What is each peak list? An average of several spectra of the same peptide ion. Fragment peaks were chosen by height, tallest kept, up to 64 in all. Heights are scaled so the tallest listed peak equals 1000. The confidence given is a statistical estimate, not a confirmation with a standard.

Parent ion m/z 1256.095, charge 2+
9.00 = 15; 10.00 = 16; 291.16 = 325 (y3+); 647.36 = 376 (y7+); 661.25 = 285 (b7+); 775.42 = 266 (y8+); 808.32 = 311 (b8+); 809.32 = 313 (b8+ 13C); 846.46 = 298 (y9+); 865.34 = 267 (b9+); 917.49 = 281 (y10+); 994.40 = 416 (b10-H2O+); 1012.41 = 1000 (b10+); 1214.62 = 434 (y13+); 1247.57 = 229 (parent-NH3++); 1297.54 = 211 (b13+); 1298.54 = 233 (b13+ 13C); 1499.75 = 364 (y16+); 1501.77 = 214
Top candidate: SIDGGAC[Carbamidomethyl]FGFPSTPEAAAQSGLVSGK (confidence 90%)
Chemical formula: C108H167N29O38S
Calculated monoisotopic mass: 2510.1748 Da
Backbone bonds with an ion: 10 of 25
Residues the ladder does not order: S1-C7, P11-T13, P14-A16, S20-V23, S24-K26

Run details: The sample was obtained from Zea mays. Spectra were acquired by CID fragmentation.